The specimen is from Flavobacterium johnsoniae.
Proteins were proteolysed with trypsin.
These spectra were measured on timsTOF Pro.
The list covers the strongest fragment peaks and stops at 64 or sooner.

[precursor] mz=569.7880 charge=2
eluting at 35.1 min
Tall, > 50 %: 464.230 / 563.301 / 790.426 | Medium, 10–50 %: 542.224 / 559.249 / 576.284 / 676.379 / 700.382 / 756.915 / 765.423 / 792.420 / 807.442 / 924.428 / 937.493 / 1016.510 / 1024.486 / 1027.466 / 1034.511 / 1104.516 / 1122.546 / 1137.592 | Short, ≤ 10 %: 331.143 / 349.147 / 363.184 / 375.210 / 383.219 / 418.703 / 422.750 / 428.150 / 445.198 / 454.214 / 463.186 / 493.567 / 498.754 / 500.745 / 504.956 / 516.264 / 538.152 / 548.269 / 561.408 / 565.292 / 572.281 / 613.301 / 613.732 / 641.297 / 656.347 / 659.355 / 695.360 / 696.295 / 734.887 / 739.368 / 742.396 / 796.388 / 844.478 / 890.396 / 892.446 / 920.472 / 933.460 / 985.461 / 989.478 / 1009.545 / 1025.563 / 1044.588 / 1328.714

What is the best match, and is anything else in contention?
NSFNLVTGMR, 0.99

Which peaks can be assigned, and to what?
331.143 → b3-H2O
349.147 → b3
363.184 → y3
463.186 → b4
464.230 → y4
559.249 → b5-NH3
563.301 → y5
576.284 → b5
659.355 → y6-NH3
676.379 → y6
790.426 → y7
920.472 → y8-NH3
937.493 → y8